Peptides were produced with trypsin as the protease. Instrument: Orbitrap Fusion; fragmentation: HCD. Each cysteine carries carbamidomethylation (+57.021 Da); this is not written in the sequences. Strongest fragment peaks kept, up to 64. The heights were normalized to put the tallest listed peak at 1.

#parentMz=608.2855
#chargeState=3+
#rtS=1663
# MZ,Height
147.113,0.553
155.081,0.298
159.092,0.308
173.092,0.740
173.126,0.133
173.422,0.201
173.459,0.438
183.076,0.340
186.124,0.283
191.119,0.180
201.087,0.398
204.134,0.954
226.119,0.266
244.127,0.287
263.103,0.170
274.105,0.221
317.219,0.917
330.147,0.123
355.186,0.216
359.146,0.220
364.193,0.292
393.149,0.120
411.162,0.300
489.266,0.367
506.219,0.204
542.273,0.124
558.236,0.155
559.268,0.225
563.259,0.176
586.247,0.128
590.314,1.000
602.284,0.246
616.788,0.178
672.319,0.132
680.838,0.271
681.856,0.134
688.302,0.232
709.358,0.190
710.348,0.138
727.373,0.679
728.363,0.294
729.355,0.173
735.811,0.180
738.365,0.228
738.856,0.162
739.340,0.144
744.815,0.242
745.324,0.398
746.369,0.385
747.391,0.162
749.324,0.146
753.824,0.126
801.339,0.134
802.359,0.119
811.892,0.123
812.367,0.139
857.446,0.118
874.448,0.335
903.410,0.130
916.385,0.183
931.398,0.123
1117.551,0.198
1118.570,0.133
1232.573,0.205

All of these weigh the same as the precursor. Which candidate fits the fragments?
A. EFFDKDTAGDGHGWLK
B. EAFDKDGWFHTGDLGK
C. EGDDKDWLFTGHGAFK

B, namely EAFDKDGWFHTGDLGK.

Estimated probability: 99%
Peak identities:
* 147.113 = y1
* 159.092 = imm W
* 173.092 = a2
* 183.076 = b2-H2O
* 186.124 = y2-H2O
* 201.087 = b2
* 204.134 = y2
* 244.127 = internal-DK
* 263.103 = internal-FD
* 274.105 = internal-TGD
* 317.219 = y3
* 330.147 = b3-H2O
* 355.186 = y7-H2O++
* 364.193 = y7++
* 411.162 = internal-HTGD
* 489.266 = y5
* 559.268 = y10++
* 590.314 = y6
* 602.284 = prec-H2O+++
* 616.788 = y11++
* 672.319 = y12-NH3++
* 680.838 = y12++
* 688.302 = b6-H2O
* 709.358 = y7-H2O
* 710.348 = y7-NH3
* 727.373 = y7
* 729.355 = y13-H2O++
* 744.815 = b13-H2O++
* 745.324 = b7-H2O
* 753.824 = b13++
* 811.892 = y14++
* 874.448 = y8
* 931.398 = b8-H2O
* 1117.551 = y10
* 1232.573 = y11